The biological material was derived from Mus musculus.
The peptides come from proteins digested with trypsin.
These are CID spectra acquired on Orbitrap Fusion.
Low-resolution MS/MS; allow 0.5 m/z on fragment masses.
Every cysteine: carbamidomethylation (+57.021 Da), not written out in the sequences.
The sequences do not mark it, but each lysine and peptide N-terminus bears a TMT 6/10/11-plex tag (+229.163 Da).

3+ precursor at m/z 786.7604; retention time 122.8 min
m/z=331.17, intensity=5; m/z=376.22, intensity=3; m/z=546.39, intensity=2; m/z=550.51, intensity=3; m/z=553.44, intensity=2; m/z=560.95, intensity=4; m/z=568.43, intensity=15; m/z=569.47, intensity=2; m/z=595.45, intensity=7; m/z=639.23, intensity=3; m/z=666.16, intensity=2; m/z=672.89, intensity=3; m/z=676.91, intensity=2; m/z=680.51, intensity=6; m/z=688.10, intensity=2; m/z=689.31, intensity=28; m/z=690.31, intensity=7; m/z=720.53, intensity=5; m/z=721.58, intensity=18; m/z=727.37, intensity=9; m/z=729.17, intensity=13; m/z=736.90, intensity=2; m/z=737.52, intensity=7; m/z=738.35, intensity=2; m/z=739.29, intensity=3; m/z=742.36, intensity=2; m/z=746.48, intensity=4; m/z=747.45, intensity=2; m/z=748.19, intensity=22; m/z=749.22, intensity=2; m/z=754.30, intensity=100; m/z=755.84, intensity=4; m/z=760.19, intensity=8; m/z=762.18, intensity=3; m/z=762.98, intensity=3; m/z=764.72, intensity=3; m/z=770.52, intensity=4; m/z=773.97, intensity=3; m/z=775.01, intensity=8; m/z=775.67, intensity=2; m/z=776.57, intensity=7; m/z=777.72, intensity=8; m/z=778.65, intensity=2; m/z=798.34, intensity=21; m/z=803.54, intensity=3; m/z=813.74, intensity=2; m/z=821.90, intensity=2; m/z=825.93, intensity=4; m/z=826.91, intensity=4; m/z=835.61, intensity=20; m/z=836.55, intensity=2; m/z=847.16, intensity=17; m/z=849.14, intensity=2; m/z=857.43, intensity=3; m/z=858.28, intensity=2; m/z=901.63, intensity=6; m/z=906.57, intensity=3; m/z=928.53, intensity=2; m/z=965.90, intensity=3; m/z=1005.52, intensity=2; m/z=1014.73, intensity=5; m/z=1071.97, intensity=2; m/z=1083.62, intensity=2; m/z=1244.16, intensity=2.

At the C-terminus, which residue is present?
That is lysine (K).

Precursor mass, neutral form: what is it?
With 1.00728 as the proton mass, (m/z − 1.00728) × 3 = 2357.259 Da.

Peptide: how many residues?
It contains 15 residues.

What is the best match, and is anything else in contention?
TPGT[Phospho]PKS[Phospho]GILVPSEK (95%) or T[Phospho]PGTPKS[Phospho]GILVPSEK (5%)

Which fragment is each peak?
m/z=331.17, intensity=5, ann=b(1); m/z=376.22, intensity=3, ann=y(1); m/z=546.39, intensity=2, ann=unknown; m/z=550.51, intensity=3, ann=unknown; m/z=553.44, intensity=2, ann=unknown; m/z=560.95, intensity=4, ann=b(6)++; m/z=568.43, intensity=15, ann=b(4)-H3PO4; m/z=569.47, intensity=2, ann=b(4)-H3PO4 iso1; m/z=595.45, intensity=7, ann=b(7)-H3PO4++; m/z=639.23, intensity=3, ann=unknown; m/z=666.16, intensity=2, ann=unknown; m/z=672.89, intensity=3, ann=b(8)++; m/z=676.91, intensity=2, ann=unknown; m/z=680.51, intensity=6, ann=b(9)-H3PO4++; m/z=688.10, intensity=2, ann=unknown; m/z=689.31, intensity=28, ann=y(4); m/z=690.31, intensity=7, ann=y(4) iso1; m/z=720.53, intensity=5, ann=unknown; m/z=721.58, intensity=18, ann=unknown; m/z=727.37, intensity=9, ann=unknown; m/z=729.17, intensity=13, ann=b(9)++; m/z=736.90, intensity=2, ann=b(10)-H3PO4++; m/z=737.52, intensity=7, ann=unknown; m/z=738.35, intensity=2, ann=unknown; m/z=739.29, intensity=3, ann=unknown; m/z=742.36, intensity=2, ann=unknown; m/z=746.48, intensity=4, ann=unknown; m/z=747.45, intensity=2, ann=unknown; m/z=748.19, intensity=22, ann=unknown; m/z=749.22, intensity=2, ann=unknown; m/z=754.30, intensity=100, ann=p-H3PO4+++; m/z=755.84, intensity=4, ann=unknown; m/z=760.19, intensity=8, ann=unknown; m/z=762.18, intensity=3, ann=unknown; m/z=762.98, intensity=3, ann=unknown; m/z=764.72, intensity=3, ann=unknown; m/z=770.52, intensity=4, ann=y(5)-H2O; m/z=773.97, intensity=3, ann=unknown; m/z=775.01, intensity=8, ann=unknown; m/z=775.67, intensity=2, ann=unknown; m/z=776.57, intensity=7, ann=unknown; m/z=777.72, intensity=8, ann=b(10)-NH3++; m/z=778.65, intensity=2, ann=unknown; m/z=798.34, intensity=21, ann=y(10)++ or y(11)-H3PO4++; m/z=803.54, intensity=3, ann=unknown; m/z=813.74, intensity=2, ann=unknown; m/z=821.90, intensity=2, ann=unknown; m/z=825.93, intensity=4, ann=unknown; m/z=826.91, intensity=4, ann=unknown; m/z=835.61, intensity=20, ann=b(11)++; m/z=836.55, intensity=2, ann=unknown; m/z=847.16, intensity=17, ann=y(11)++; m/z=849.14, intensity=2, ann=unknown; m/z=857.43, intensity=3, ann=unknown; m/z=858.28, intensity=2, ann=unknown; m/z=901.63, intensity=6, ann=y(6); m/z=906.57, intensity=3, ann=unknown; m/z=928.53, intensity=2, ann=unknown; m/z=965.90, intensity=3, ann=unknown; m/z=1005.52, intensity=2, ann=unknown; m/z=1014.73, intensity=5, ann=unknown; m/z=1071.97, intensity=2, ann=unknown; m/z=1083.62, intensity=2, ann=unknown; m/z=1244.16, intensity=2, ann=unknown.

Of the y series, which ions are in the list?
y1, y4, y6 and y11.

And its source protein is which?
Microtubule-associated protein 2 (Map2, P20357), residues 1629 to 1643.

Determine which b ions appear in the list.
b1, b6, b8, b9 and b11.